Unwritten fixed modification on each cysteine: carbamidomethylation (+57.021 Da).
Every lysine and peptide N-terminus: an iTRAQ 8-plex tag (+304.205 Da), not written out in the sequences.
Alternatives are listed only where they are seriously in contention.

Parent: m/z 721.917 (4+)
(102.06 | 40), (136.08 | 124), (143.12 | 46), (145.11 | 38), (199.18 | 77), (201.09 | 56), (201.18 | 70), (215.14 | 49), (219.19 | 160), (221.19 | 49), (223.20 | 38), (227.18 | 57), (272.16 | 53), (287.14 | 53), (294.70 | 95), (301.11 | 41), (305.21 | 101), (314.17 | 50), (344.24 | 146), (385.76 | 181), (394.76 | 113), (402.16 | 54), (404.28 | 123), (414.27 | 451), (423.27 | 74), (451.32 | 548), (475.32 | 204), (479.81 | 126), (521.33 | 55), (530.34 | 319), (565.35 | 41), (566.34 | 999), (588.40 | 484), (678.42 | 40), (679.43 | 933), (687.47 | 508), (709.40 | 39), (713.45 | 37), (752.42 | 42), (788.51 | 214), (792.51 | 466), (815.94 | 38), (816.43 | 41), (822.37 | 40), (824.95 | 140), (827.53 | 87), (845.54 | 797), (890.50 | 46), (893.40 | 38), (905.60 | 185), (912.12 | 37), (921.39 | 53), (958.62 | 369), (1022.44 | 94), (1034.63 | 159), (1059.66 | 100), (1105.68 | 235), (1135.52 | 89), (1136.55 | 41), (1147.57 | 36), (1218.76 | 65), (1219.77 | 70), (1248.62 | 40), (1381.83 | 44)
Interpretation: VALVTGITGQDGSYLAELLLDK 99%
PTMs: only the fixed ones | Theoretical neutral mass: 2883.6418 Da | Share of listed intensity explained: 71% | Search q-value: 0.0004
Peak assignments: 451.32 [y1], 566.34 [y2], 679.43 [y3], 792.51 [y4], 905.60 [y5], 1034.63 [y6], 1105.68 [y7], 1218.76 [y8], 1381.83 [y9], 404.28 [b1], 475.32 [b2], 588.40 [b3], 687.47 [b4], 788.51 [b5], 845.54 [b6], 958.62 [b7], 1059.66 [b8], 827.53 [b6-H2O], 199.18 [internal LL-CO], 201.09 [internal AE], 215.14 [internal IT], 227.18 [internal LL], 272.16 [internal TGI], 287.14 [internal TGQ], 301.11 [internal GQD], 314.17 [internal LAE], 402.16 [internal TGQD], 102.06 [immonium E], 136.08 [immonium Y], 305.21 [intact tag]

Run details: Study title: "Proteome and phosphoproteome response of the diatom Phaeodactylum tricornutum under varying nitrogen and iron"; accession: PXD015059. The sample is from Phaeodactylum tricornutum. Sample details: material: cells. Digestion protease: trypsin. These spectra were measured on LTQ Orbitrap Velos.